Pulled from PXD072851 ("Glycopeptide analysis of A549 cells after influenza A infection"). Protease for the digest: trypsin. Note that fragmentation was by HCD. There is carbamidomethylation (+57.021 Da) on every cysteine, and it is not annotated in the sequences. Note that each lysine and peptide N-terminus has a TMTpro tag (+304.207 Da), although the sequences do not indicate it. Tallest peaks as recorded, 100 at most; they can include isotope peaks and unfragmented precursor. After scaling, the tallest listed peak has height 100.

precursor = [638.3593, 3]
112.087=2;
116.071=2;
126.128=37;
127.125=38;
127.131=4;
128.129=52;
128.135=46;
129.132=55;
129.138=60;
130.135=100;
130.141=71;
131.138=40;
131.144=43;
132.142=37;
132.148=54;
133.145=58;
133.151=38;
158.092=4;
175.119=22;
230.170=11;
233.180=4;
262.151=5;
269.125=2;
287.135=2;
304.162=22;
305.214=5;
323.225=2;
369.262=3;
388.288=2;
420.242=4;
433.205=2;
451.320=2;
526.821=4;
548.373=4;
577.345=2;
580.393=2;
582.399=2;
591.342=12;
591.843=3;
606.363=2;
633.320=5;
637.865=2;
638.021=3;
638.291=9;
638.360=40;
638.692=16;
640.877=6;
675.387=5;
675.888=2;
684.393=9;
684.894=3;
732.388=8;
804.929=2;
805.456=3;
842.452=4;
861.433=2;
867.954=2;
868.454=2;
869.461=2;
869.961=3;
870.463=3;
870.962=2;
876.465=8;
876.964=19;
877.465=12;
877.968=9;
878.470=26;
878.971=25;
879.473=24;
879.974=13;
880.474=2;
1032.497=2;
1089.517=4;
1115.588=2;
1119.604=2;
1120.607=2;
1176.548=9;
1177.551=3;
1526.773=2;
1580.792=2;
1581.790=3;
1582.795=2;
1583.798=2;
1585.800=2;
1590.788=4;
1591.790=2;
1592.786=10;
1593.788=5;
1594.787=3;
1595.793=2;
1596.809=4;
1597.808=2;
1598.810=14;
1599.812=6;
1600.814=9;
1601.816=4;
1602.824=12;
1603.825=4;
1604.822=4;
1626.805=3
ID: KSGGNEVSIEER (99%)
Mods: only the fixed ones | Theoretical neutral mass: 1912.0511 Da | Protein: WD repeat-containing protein 43 (WDR43, Q15061) | Protein's organism: Homo sapiens | Precursor neutral mass: 1912.056 Da | Order taken from the database: G4-N5
Peak assignments:
| m/z | ion |
|---|---|
| 112.087 | imm(R-NH3) |
| 126.128 | reporter |
| 127.125 | reporter |
| 127.131 | reporter |
| 128.129 | reporter |
| 128.135 | reporter |
| 129.132 | reporter |
| 129.138 | reporter |
| 130.135 | reporter |
| 130.141 | reporter |
| 131.138 | reporter |
| 131.144 | reporter |
| 132.142 | reporter |
| 132.148 | reporter |
| 133.145 | reporter |
| 133.151 | reporter |
| 158.092 | y1-NH3 |
| 175.119 | y1 |
| 287.135 | y2-NH3 |
| 304.162 | y2 |
| 305.214 | cleaved tag |
| 369.262 | b1²⁺ |
| 433.205 | y3 |
| 526.821 | b5²⁺ |
| 591.342 | b6²⁺ |
| 591.843 | b6²⁺ iso1 |
| 633.320 | y5 |
| 638.360 | parent³⁺ |
| 638.692 | parent³⁺ iso1 |
| 640.877 | b7²⁺ |
| 675.387 | b8-H2O²⁺ |
| 675.888 | b8-H2O²⁺ iso1 |
| 684.393 | b8²⁺ |
| 684.894 | b8²⁺ iso1 |
| 732.388 | y6 |
| 805.456 | b10²⁺ |
| 861.433 | y7 |
| 1032.497 | y9 |
| 1089.517 | y10 |
| 1176.548 | y11 |
| 1177.551 | y11 iso1 |